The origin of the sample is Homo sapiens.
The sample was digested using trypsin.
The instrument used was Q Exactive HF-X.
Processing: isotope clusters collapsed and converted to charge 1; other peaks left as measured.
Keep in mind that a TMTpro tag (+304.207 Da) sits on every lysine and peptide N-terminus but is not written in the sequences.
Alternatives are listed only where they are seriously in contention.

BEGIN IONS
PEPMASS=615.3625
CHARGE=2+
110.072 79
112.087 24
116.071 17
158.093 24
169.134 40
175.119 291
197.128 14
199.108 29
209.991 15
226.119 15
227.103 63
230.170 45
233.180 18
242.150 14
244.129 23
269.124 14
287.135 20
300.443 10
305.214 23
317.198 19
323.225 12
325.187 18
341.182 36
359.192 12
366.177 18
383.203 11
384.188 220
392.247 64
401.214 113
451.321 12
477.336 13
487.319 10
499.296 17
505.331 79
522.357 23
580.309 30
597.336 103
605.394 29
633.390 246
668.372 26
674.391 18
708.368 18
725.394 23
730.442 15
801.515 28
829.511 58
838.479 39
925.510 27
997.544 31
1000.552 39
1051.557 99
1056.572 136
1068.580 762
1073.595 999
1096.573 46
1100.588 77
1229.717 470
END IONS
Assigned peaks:
175.119	y1
401.214	y3
597.336	y5
725.394	y6
838.479	y7
392.247	b1
505.331	b2
633.390	b3
730.442	b4
829.511	b5
158.093	y1-NH3
287.135	y2-NH3
383.203	y3-H2O
384.188	y3-NH3
580.309	y5-NH3
708.368	y6-NH3
487.319	b2-H2O
477.336	a2
605.394	a3
801.515	a5
1229.717	prec
325.187	int QPV
112.087	immonium R-NH3
305.214	whole tag
Leading candidate: SLQPVPER - 0.99
PTMs: only the fixed ones
Calculated monoisotopic mass: 1228.7100 Da
Error: +0.3 ppm
Matched intensity: 41%
Cleavages seen: 6 of 7
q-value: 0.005
Protein's organism: Homo sapiens
Measured neutral mass: 1228.710 Da
Specificity: one end was not made by the enzyme
Order not shown by the fragments: P6-E7